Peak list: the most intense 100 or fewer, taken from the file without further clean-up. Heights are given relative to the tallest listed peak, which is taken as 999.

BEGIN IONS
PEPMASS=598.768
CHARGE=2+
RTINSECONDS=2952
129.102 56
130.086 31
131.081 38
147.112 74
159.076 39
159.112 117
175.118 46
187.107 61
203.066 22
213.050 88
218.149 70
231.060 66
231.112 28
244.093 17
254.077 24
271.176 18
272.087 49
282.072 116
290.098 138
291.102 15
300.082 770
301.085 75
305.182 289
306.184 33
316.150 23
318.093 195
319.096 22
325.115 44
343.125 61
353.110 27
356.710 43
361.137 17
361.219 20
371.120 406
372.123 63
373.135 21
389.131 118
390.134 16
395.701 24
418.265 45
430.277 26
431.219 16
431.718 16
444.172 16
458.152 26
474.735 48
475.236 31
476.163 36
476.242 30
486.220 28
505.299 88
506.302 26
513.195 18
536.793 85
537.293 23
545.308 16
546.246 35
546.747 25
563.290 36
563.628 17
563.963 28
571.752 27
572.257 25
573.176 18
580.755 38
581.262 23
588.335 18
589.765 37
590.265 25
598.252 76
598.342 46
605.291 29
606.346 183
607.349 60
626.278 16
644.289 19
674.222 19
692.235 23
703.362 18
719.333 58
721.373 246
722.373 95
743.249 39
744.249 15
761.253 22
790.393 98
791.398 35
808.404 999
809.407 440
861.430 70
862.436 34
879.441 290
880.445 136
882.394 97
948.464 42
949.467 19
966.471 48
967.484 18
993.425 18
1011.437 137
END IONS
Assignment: [+27.9949]-SDSASDTSISAK (probable, 85%)
Monoisotopic mass: 1195.5204 Da
Matched intensity: 77%
Bond coverage: 10 of 11
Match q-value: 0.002
Protein: Cell wall-binding repeat protein (CLOSTASPAR_06705, C0DBP8)
Location: 78-89
Peak labels: 147.112: y1 | 218.149: y2 | 305.182: y3 | 418.265: y4 | 505.299: y5 | 606.346: y6 | 721.373: y7 | 808.404: y8 | 879.441: y9 | 966.471: y10 | 231.060: b2 | 318.093: b3 | 389.131: b4 | 476.163: b5 | 692.235: b7 | 129.102: y1-H2O | 130.086: y1-NH3 | 588.335: y6-H2O | 703.362: y7-H2O | 790.393: y8-H2O | 395.701: y8-H2O(2+) | 861.430: y9-H2O | 431.219: y9-H2O(2+) | 948.464: y10-H2O | 474.735: y10-H2O(2+) | 213.050: b2-H2O | 300.082: b3-H2O | 371.120: b4-H2O | 458.152: b5-H2O | 573.176: b6-H2O | 674.222: b7-H2O | 761.253: b8-H2O | 203.066: a2 | 290.098: a3 | 361.137: a4 | 589.765: precursor-H2O(2+) | 131.081: int. SA-CO | 159.076: int. SA | 291.102: a3 13C | 301.085: b3-H2O 13C | 306.184: y3 13C | 319.096: b3 13C | 372.123: b4-H2O 13C | 390.134: b4 13C | 431.718: y9-H2O(2+) 13C | 475.236: y10-H2O(2+) 13C | 506.302: y5 13C | 590.265: precursor-H2O(2+) 13C | 607.349: y6 13C | 722.373: y7 13C | 791.398: y8-H2O 13C | 809.407: y8 13C | 862.436: y9-H2O 13C | 880.445: y9 13C | 949.467: y10-H2O 13C

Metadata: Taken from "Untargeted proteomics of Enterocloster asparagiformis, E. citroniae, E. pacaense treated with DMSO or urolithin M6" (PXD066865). The sample: material: cell lysate; treatment: vehicle (DMSO); time: 4 h. Proteins were cut into peptides with trypsin. Source instrument: Orbitrap Fusion.